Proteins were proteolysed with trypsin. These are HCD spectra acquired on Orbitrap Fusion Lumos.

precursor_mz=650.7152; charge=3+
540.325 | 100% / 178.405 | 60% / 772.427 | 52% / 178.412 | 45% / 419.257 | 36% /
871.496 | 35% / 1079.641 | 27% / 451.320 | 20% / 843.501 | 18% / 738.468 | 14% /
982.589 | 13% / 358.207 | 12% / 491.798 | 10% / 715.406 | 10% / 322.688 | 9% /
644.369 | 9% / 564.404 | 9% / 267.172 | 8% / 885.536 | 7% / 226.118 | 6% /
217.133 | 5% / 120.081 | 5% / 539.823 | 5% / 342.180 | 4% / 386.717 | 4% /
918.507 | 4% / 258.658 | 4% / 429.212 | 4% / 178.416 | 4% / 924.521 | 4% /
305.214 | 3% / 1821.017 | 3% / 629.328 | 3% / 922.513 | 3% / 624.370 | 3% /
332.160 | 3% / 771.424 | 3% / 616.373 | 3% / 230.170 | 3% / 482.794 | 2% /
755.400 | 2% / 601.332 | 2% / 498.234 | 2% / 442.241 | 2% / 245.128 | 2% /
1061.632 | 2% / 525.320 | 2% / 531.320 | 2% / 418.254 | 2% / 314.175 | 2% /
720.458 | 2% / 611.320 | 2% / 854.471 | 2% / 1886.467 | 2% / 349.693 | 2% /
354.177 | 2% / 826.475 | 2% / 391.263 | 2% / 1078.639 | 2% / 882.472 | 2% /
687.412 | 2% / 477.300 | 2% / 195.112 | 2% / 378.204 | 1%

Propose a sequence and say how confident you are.
(+304.21)-NPQAGVPPFSSLK(+304.21)
Match probability: 99%
Could also be: n/a

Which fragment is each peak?
ion	m/z
y1	451.320
y2	564.404
y4	738.468
y5	885.536
y6	982.589
y6(2+)	491.798
y7	1079.641
y7(2+)	540.325
b1	419.257
b3	644.369
b4	715.406
b5	772.427
b6	871.496
y4-18	720.458
y6-18(2+)	482.794
y7-18	1061.632
y7-18(2+)	531.320
b5-17	755.400
b6-17	854.471
a1	391.263
a3	616.373
a4	687.412
a6	843.501
internal-PP	195.112
internal-PF-28	217.133
internal-PQ	226.118
internal-PF	245.128
internal-PFS	332.160
internal-PPF	342.180
internal-PQAG	354.177
internal-PPFS	429.212
internal-PPFSSL	629.328
immonium F	120.081
tag ion	305.214

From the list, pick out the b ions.
b1, b3, b4, b5 and b6.

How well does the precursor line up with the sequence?
Using the theoretical m/z of 650.7150, one obtains an error of +0.3 ppm.

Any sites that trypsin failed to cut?
Zero.